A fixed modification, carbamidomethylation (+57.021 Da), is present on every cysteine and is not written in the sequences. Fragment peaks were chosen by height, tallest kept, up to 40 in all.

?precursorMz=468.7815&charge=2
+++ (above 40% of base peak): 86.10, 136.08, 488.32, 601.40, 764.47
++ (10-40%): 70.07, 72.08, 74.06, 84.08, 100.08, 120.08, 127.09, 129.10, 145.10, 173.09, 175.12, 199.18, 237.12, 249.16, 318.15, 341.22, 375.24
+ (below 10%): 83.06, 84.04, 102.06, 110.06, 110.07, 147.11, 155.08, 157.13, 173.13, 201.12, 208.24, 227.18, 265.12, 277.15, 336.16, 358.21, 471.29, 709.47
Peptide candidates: {"ATYLLSLR": "99%"}
Calculated mass: 935.5440 Da | Error: +4.7 ppm | Backbone bonds with an ion: 5 of 7 | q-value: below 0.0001 | From protein: Co-chaperone protein HscB homolog (hscB, A0ABD4EBF7) | Protein positions: 73-80 | Precursor neutral mass: 935.548 Da | Residues whose order the peaks leave open: A1-T2, S6-L7
What each peak is: 86.10 imm L/I, 136.08 imm Y, 488.32 y4, 601.40 y5, 764.47 y6, 145.10 a2, 375.24 y3, 318.15 b3-H2O, 175.12 y1, 249.16 int(YL-CO), 173.09 b2, 237.12 int(TY-CO), 199.18 int(LL-CO), 74.06 imm T, 277.15 int(YL), 201.12 int(LS), 227.18 int(LL), 265.12 int(TY), 358.21 y3-NH3, 155.08 b2-H2O, 336.16 b3, 173.13 int(LS-CO), 471.29 y4-NH3

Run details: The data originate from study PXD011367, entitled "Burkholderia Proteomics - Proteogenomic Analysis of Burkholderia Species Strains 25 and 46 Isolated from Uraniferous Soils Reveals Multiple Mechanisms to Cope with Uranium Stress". The sample was obtained from Burkholderia sp. H5.7(2011). Sample details: strain: SRS-46; genome: SAMN08567954; material: cells; treatment: untreated (no uranium); dose: 0 µM uranium; time: 1 day; medium: 4 M medium with 0.04% yeast extract. Digest: trypsin. Instrument of acquisition: Q Exactive.